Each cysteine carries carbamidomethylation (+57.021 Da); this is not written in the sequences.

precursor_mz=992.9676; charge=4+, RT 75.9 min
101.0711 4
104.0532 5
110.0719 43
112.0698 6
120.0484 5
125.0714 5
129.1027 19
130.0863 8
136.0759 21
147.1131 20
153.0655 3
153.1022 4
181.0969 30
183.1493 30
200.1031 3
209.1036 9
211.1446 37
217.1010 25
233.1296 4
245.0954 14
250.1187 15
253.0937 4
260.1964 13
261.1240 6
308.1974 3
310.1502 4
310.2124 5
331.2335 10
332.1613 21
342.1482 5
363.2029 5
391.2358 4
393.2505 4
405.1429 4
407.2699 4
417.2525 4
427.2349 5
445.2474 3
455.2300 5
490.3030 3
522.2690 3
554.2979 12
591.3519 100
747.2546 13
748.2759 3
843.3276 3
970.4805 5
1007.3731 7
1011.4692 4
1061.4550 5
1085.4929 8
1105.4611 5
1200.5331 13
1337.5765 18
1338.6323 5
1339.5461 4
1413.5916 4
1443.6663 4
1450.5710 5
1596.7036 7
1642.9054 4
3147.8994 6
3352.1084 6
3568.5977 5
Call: M[+15.9949]PPLVTAQTGMDVMTHAIEAYVSTAHDDYTDPYALK (90%)
Modifications: oxidation on M1; Precursor mass error: +2.4 ppm; Explained intensity: 79%; Precursor neutral mass: 3967.841 Da
Annotated peaks: 101.0711 is Q immonium; 104.0532 is M immonium; 110.0719 is H immonium; 120.0484 is a1; 129.1027 is y1-H2O; 130.0863 is y1-NH3; 136.0759 is Y immonium; 147.1131 is y1; 181.0969 is b2-CH4SO; 183.1493 is internal-PL-CO; 200.1031 is internal-AQ; 209.1036 is internal-HA; 211.1446 is internal-PL; 217.1010 is a2; 233.1296 is internal-PY-CO; 245.0954 is b2; 253.0937 is internal-HD; 260.1964 is y2; 261.1240 is internal-PY; 308.1974 is internal-PPL; 310.1502 is internal-THA; 310.2124 is internal-PLV; 331.2335 is y3; 332.1613 is internal-VMT; 342.1482 is b3; 391.2358 is b4-CH4SO; 405.1429 is internal-TGMD; 427.2349 is a4; 455.2300 is b4; 490.3030 is b5-CH4SO; 554.2979 is b5; 591.3519 is y5; 970.4805 is y8; 1011.4692 is b19-H2O++; 1200.5331 is y10; 1337.5765 is y11; 1596.7036 is y14

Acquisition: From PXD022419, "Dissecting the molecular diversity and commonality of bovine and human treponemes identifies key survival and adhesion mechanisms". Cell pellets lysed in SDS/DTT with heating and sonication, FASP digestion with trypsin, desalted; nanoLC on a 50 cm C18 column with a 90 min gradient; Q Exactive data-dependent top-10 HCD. Sample conditions: organism: Treponema pedis; material: cell pellet. Proteins were digested with trypsin. What were the spectra measured on? Q Exactive.